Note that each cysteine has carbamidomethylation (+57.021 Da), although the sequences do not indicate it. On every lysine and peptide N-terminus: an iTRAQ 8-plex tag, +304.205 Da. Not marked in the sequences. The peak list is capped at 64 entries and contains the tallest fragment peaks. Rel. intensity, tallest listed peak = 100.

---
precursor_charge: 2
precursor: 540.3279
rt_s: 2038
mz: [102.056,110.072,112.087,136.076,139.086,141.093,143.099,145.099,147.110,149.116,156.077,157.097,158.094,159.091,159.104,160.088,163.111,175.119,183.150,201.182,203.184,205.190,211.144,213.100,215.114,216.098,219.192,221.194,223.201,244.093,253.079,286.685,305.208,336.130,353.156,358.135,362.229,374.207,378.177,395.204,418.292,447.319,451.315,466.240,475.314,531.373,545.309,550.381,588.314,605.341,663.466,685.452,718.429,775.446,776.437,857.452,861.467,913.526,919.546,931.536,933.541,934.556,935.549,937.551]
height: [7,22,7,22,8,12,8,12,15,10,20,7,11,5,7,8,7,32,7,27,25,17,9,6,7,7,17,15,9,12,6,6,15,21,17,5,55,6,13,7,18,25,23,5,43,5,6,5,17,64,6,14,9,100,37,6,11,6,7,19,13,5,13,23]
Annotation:
m/z 112.087: immonium R-17
m/z 136.076: immonium Y
m/z 158.094: y(1)-17
m/z 175.119: y(1)
m/z 215.114: y(2)-17
m/z 362.229: b(1)
m/z 374.207: int. PLY
m/z 378.177: y(3)-17
m/z 395.204: y(3)
m/z 447.319: a(2)
m/z 475.314: b(2)
m/z 588.314: y(5)-17
m/z 605.341: y(5)
m/z 685.452: b(4)
m/z 718.429: y(6)
Peptide matches:
* GIPLYGR | 0.85
Calculated monoisotopic mass: 1078.6442 Da; Bond coverage: 4 of 6; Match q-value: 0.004; Neutral mass: 1078.641 Da; Residues whose order the peaks leave open: P3-L4, Y5-G6

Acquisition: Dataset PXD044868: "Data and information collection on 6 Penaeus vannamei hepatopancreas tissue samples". The origin of the sample is Penaeus vannamei. The sample: material: hepatopancreas; treatment: white spot syndrome virus infection; time: 12 h post infection. The proteins had been digested by trypsin. Spectra from Q Exactive HF.